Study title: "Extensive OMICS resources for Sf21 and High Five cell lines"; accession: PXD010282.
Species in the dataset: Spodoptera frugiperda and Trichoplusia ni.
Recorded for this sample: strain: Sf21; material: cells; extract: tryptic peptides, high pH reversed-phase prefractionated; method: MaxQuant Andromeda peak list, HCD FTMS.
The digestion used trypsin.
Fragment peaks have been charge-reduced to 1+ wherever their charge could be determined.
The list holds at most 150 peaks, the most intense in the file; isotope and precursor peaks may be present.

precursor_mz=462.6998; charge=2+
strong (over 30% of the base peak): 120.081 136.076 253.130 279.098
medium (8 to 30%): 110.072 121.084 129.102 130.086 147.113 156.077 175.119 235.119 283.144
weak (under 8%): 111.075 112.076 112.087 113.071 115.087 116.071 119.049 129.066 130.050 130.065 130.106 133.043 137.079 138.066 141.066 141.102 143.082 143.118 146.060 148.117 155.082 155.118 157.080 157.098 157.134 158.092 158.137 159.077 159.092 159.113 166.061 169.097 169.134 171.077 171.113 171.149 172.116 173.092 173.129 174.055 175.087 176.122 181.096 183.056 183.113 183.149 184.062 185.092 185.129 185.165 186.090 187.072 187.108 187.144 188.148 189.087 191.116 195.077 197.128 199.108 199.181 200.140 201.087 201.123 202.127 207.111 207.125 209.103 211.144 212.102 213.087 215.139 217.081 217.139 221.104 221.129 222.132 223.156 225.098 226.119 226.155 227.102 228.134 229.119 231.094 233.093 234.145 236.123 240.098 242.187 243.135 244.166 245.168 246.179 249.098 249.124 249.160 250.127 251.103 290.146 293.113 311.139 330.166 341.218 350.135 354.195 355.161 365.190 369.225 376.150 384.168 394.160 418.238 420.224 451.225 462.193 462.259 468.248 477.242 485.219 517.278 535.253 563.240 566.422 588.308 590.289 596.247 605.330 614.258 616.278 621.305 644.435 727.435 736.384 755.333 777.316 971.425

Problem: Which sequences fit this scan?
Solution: FYETMPH, 95%

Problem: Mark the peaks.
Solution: 110.072 is immonium H, 111.075 is immonium H 13C, 120.081 is immonium F, 121.084 is immonium F 13C, 136.076 is immonium Y, 137.079 is immonium Y 13C, 138.066 is y1-H2O, 156.077 is y1, 157.080 is y1 13C, 235.119 is y2-H2O, 236.123 is y2-H2O 13C, 253.130 is y2, 283.144 is a2, 293.113 is int YE, 311.139 is b2, 376.150 is int YET-H2O, 384.168 is y3, 394.160 is int YET, 485.219 is y4, 596.247 is y5-H2O, 614.258 is y5, 777.316 is y6

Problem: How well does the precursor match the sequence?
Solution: Calculation gives m/z 462.6996, hence an error of +0.3 ppm.

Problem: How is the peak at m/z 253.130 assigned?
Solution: The annotation at m/z 253.130 is y2, which stands for the last 2 residues (PH), charge 1+.

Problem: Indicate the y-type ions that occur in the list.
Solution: y1, y2, y3, y4, y5 and y6.